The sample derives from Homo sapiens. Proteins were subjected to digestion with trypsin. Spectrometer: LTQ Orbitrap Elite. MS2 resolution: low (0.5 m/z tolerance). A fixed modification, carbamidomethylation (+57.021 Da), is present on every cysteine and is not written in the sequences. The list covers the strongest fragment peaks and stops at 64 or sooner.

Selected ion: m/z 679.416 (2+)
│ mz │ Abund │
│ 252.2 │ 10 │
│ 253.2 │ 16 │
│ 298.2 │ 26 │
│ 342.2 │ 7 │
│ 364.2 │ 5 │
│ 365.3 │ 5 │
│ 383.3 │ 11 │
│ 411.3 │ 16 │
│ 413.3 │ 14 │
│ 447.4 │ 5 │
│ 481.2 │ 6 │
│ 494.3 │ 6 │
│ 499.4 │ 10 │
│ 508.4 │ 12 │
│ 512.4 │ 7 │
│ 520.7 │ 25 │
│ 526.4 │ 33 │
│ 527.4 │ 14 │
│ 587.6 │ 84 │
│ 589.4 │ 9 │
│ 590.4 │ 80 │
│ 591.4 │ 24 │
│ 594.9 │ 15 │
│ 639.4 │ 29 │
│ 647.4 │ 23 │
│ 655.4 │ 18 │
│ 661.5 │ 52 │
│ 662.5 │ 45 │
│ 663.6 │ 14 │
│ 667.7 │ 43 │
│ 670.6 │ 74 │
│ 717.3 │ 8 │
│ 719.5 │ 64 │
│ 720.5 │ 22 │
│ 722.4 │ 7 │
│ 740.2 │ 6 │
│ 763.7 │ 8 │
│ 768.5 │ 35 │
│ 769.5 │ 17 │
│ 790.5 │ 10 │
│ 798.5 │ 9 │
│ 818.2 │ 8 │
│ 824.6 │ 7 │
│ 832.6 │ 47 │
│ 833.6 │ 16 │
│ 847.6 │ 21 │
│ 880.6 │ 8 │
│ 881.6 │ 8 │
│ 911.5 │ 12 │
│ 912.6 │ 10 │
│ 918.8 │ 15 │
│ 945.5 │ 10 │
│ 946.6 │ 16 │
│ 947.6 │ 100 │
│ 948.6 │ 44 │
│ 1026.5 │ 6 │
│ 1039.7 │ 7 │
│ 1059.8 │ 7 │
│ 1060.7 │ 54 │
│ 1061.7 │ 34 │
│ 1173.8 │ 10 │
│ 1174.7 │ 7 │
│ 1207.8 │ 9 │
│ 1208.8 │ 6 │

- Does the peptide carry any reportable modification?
  Yes - a SILAC label on K12.

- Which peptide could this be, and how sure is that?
  IAILDIEPQTLK[+4.0251] [secure, 99%]

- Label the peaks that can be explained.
  947.6,y8
587.6,y10++
590.4,y5
670.6,parent-H2O++
719.5,y6
1060.7,y9
832.6,y7
948.6,y8 isotope
768.5,b7
1061.7,y9 isotope
526.4,b5
639.4,b6
298.2,b3
591.4,y5 isotope
720.5,y6 isotope
847.6,b8-H2O
769.5,b7 isotope
411.3,b4
833.6,y7 isotope
527.4,b5 isotope
508.4,b5-H2O
383.3,a4
1173.8,y10
1207.8,b11
1174.7,y10 isotope
1208.8,b11 isotope
365.3,y3